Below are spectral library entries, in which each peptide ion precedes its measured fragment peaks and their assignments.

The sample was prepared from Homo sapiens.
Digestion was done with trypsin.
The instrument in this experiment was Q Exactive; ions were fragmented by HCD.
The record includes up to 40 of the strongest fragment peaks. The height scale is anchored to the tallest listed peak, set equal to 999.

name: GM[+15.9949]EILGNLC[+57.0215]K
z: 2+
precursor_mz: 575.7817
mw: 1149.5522
mz: [946.500, 929.480, 928.490, 817.458, 704.375, 593.289, 591.291, 567.277, 560.273, 543.783, 534.270, 532.279, 499.233, 447.189, 420.229, 419.194, 398.236, 383.191, 370.246, 334.106, 307.143, 290.114, 289.133, 285.155, 277.085, 270.108, 242.113, 215.138, 205.064, 197.127, 188.037, 172.071, 147.112, 141.066, 133.043, 130.086, 129.102, 124.039, 113.071, 110.071]
intensity: [401, 39, 48, 267, 705, 51, 686, 58, 140, 131, 99, 76, 53, 271, 118, 137, 54, 66, 45, 479, 436, 38, 57, 215, 43, 257, 46, 99, 635, 68, 423, 91, 195, 271, 79, 82, 107, 999, 153, 39]
ann: ["y8", "y8-17", "y8-18", "y7", "y6", null, "y5", null, "b5", "parent-64^2", "y4", "a5", null, "b4", "y3", "a4", "ILGN internal", "b4-64", null, "b3", "y2", "y2-17", "y2-18", "LGN internal", "M[+15.9949]E internal", "b3-64", null, null, "b2", null, null, "GN internal", "y1", "b2-64", "immonium C(cam)", "y1-17", "y1-18", null, null, null]
ID confidence: 0.99

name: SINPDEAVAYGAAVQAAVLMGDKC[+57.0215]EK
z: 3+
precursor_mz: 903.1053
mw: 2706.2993
mz: [1316.633, 1254.105, 1221.598, 1197.076, 1150.561, 1079.522, 1026.519, 990.997, 980.454, 941.462, 905.943, 897.436, 878.435, 877.183, 876.933, 867.366, 836.407, 824.413, 798.391, 736.328, 564.280, 413.166, 342.129, 315.166, 292.129, 228.134, 213.087, 212.103, 201.123, 200.103, 197.128, 175.119, 173.128, 171.112, 155.081, 143.118, 136.076, 129.102, 120.081, 110.071]
intensity: [107, 148, 116, 575, 121, 100, 158, 154, 168, 293, 173, 151, 94, 97, 109, 149, 483, 181, 232, 161, 124, 262, 204, 372, 120, 112, 221, 105, 512, 102, 114, 169, 999, 122, 107, 134, 440, 379, 209, 485]
ann: [null, "y24^2", "y11", "y23^2", "y10", "y9", "y20^2", "y19^2", "y8", "y18^2", "y17^2", "b9", null, null, null, "y7", "y24^3", "y16^2", "y23^3", "y6", "y4", "PDEA internal", "PDE internal", "b3", "AYG internal", "IN internal", "PD internal", "NP internal", "b2", "QA internal", null, null, "a2", "AV internal", null, "AV-28 internal", "immonium Y", "y1-18", null, null]
ID confidence: 0.99